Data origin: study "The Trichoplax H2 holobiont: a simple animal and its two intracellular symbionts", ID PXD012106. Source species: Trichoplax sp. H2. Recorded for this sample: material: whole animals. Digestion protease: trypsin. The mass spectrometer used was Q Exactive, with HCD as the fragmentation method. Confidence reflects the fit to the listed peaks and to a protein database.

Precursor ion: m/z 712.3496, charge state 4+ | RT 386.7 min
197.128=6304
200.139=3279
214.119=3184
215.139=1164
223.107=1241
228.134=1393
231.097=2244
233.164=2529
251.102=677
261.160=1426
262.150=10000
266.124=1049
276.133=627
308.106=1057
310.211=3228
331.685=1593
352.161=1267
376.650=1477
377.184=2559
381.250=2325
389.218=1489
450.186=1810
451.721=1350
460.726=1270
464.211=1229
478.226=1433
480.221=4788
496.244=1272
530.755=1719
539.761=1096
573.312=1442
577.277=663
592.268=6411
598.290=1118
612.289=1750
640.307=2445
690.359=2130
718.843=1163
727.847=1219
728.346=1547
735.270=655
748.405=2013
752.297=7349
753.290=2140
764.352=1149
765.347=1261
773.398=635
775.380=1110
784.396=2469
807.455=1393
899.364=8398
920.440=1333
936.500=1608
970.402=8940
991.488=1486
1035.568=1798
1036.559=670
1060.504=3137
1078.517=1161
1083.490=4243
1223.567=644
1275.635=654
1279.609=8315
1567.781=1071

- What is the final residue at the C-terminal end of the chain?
  R = arginine.

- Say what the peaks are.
  y2 262.150
y4 478.226
y5 592.268
y6 752.297
y6++ 376.650
y7 899.364
y7++ 450.186
y8 970.402
y9 1083.490
y11 1279.609
y11++ 640.307
b3 352.161
b4 480.221
b5 577.277
b6 690.359
b8 920.440
b8++ 460.726
b9 991.488
b9++ 496.244
b10 1078.517
b10++ 539.761
b13++ 727.847
b14 1567.781
b14++ 784.396
y6-NH3 735.270
b7-H2O 773.398
b8-H2O++ 451.721
b10-H2O 1060.504
b10-H2O++ 530.755
b11-H2O 1223.567
b11-H2O++ 612.289
b13-H2O++ 718.843
b14-H2O++ 775.380
int PV 197.128
int NI-CO 200.139
int VN 214.119
int IT 215.139
int SY-CO 223.107
int NI 228.134
int TE 231.097
int SY 251.102
int HQ 266.124
int FC(+57.02) 308.106
int IPV 310.211
int YVN 377.184
int PVIA 381.250
int SYVN 464.211
b13++ iso1 728.346

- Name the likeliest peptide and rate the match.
  1. VDHQPITEASYVNIPVIAFC(+57.02)NTDSR [99%]

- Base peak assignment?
  At m/z 262.150 the ion is y2, which denotes the last 2 residues (SR), charge 1+.

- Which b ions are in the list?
  b3, b4, b5, b6, b8, b9, b10, b13 and b14.